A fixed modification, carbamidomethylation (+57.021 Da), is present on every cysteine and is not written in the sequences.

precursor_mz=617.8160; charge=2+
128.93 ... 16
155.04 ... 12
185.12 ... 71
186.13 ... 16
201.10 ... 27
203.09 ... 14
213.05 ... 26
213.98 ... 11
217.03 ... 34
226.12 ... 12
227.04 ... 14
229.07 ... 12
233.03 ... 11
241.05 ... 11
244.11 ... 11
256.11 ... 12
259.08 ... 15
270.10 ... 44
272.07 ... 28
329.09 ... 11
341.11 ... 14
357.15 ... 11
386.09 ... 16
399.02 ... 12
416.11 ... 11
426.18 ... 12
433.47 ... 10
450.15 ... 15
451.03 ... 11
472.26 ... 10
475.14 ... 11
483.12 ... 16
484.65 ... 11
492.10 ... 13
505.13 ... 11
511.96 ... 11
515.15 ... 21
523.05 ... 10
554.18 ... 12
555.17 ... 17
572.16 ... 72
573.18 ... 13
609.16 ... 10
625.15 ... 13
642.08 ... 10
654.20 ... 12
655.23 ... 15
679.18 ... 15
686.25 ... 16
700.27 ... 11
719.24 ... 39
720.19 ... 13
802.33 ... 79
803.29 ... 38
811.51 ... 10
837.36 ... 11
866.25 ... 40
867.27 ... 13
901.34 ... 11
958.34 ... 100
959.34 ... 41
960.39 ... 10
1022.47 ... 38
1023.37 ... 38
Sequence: IVGVFM[Oxidation]GENPR, very high
Mods: oxidation on M6
Share of listed intensity explained: 36%
Bonds covered: 8 of 10
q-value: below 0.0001
Protein: Uncharacterized protein (Tery_0702, Q118D8)
Organism: Trichodesmium erythraeum
Precursor neutral mass: 1233.617 Da
Fragment annotation:
  572.16 y(5)
  185.12 a(2)
  270.10 b(3)
  866.25 y(7)
  719.24 y(6)
  1022.47 y(9)
  272.07 y(2)
  213.05 b(2)
  515.15 y(4)
  555.17 y(5)-NH3
  386.09 y(3)
  483.12 y(8) 2+
  341.11 a(4)
  867.27 y(7) isotope
  573.18 y(5) isotope
  554.18 y(5)-H2O

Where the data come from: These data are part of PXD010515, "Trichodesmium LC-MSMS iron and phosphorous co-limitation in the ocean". Species: Trichodesmium erythraeum IMS101. Sample details: strain: IMS101. Peptides were generated by digestion with trypsin. Instrument used: Orbitrap Fusion. Fragment masses are of low resolution, good to about 0.5 m/z.